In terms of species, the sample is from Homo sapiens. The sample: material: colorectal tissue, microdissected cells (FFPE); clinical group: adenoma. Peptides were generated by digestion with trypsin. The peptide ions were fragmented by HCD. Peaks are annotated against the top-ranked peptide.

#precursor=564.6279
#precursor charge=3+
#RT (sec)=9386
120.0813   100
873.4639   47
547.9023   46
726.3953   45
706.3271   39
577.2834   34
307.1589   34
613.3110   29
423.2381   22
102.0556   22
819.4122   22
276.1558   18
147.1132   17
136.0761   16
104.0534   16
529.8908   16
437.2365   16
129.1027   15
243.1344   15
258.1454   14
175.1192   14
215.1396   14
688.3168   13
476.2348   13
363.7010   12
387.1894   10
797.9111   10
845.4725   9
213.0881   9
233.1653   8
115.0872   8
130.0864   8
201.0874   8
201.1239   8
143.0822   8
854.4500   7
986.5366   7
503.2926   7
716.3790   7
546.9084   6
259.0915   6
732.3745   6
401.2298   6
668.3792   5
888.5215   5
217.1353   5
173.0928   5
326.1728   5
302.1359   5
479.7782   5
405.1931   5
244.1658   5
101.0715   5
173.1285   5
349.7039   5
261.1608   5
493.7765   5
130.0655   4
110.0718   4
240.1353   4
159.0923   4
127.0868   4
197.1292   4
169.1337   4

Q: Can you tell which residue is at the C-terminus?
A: Residue: lysine (K).

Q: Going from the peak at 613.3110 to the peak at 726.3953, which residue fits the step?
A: Between the peaks lies a gap of 113.0843, matching leucine or isoleucine (L/I), for which the residue mass is 113.0841.

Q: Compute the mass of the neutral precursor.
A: Computed: 1690.862 Da. Method: (m/z − 1.00728) × 3.

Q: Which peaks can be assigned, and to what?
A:
immonium E: 102.0556
immonium F: 120.0813
y1-H2O: 129.1027
y1-NH3: 130.0864
y1: 147.1132
int TA: 173.0928
int AE: 201.0874
int PD: 213.0881
int LE-CO: 215.1396
a2: 217.1353
int LF-CO: 233.1653
int LE: 243.1344
y2-H2O: 258.1454
int EE: 259.0915
int LF: 261.1608
y2: 276.1558
int ETA: 302.1359
b5^2: 307.1589
int PDL: 326.1728
b6^2: 363.7010
y3-H2O: 387.1894
b3: 401.2298
b7^2: 437.2365
y4: 476.2348
b8^2: 493.7765
y5: 577.2834
b5: 613.3110
y6-H2O: 688.3168
y6: 706.3271
b6: 726.3953
y13^2: 797.9111
y7: 819.4122
a7: 845.4725
b7: 873.4639

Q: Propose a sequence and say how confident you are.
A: PFRPDLFLETAEEK
Reliability: confident, 99%
Other contenders: n/a

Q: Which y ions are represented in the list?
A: y1, y2, y4, y5, y6, y7 and y13.

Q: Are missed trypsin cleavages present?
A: Missed cleavages: none.